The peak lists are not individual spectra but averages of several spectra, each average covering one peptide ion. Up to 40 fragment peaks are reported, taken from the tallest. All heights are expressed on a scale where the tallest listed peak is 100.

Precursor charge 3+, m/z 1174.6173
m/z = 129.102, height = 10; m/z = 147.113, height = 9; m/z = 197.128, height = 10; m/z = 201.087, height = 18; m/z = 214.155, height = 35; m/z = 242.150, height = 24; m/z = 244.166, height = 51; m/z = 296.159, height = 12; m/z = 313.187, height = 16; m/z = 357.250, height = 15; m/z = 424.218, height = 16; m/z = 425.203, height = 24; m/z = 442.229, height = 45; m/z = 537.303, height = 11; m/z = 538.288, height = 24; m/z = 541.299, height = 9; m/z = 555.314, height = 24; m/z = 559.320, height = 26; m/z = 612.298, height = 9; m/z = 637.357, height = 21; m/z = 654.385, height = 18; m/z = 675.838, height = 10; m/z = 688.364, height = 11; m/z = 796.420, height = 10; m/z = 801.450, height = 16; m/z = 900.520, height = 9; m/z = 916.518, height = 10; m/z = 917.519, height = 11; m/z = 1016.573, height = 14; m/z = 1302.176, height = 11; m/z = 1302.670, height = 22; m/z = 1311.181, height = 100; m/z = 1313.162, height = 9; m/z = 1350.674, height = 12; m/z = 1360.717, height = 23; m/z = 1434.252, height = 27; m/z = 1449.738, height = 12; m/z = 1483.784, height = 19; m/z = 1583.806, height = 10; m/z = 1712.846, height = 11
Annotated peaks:
m/z 147.113: y1+
m/z 559.320: y6+
m/z 1016.573: y10+
m/z 1712.846: y16+
m/z 242.150: b2+
m/z 313.187: b3+
m/z 442.229: b4+
m/z 555.314: b5+
m/z 654.385: b6+
m/z 801.450: b7+
m/z 900.520: b8+
m/z 129.102: y1-H2O+
m/z 1302.670: y25-H2O++
m/z 296.159: b3-NH3+
m/z 424.218: b4-H2O+
m/z 425.203: b4-NH3+
m/z 537.303: b5-H2O+
m/z 538.288: b5-NH3+
m/z 637.357: b6-NH3+
m/z 214.155: a2+
m/z 197.128: int VP
m/z 201.087: int AE
Peptide: QIAEIVFVPTGEN(deam)LAIIEHTDVDESLKGQGIGK, probability 0.90
Modifications: deamidation on N13 | Formula: C156H253N39O53 | Calculated monoisotopic mass: 3520.8301 Da | Intensity explained: 54% | Backbone bonds with an ion: 11 of 32 | Order taken from the database: Q1-I2, P9-I17, E18-D23, E24-K27, G28-G32

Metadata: Derived from Escherichia coli. These are HCD spectra.